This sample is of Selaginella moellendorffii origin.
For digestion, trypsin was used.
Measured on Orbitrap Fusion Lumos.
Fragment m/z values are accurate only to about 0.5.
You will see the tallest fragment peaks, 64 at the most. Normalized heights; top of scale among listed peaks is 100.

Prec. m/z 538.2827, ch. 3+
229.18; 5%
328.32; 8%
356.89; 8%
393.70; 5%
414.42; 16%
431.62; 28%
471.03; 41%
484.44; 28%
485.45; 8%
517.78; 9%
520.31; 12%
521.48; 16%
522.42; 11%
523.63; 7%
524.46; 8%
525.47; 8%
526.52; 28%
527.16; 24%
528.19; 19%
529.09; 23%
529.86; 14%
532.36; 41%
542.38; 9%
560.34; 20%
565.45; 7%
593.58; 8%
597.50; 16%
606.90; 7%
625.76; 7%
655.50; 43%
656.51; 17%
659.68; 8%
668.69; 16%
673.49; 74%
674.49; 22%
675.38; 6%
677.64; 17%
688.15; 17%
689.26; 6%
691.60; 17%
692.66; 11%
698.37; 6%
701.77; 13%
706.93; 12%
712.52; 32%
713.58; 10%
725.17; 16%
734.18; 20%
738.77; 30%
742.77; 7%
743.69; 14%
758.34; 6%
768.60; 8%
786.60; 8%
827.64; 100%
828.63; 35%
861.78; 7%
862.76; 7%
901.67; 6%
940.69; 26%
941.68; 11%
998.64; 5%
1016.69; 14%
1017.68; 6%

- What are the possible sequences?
  HTGYTLLDDISHLK
Chance of being right: 99%

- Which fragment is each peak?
  y6(2+) at 356.89; y7(2+) at 414.42; y8(2+) at 471.03; y4 at 484.44; y4+i at 485.45; b5-H2O at 542.38; b5 at 560.34; b10(2+) at 565.45; y5 at 597.50; b6-H2O at 655.50; b6-H2O+i at 656.51; y11(2+) at 659.68; b12-H2O(2+) at 668.69; b6 at 673.49; b6+i at 674.49; b12(2+) at 677.64; y12(2+) at 688.15; y6 at 712.52; y6+i at 713.58; b13-H2O(2+) at 725.17; b13(2+) at 734.18; y13(2+) at 738.77; b7 at 786.60; y7 at 827.64; y7+i at 828.63; b8 at 901.67; y8 at 940.69; y8+i at 941.68; b9-H2O at 998.64; b9 at 1016.69; b9+i at 1017.68

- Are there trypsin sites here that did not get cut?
  No missed sites.

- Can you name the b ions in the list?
  b5, b6, b7, b8, b9, b10, b12 and b13.

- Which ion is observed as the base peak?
  m/z 827.64 is y7: the last 7 residues (DDISHLK), charge 1+.

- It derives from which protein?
  long-chain-alcohol oxidase (SELMODRAFT_116855, D8SH84), residues 113 to 126 (shared; other genes: 2).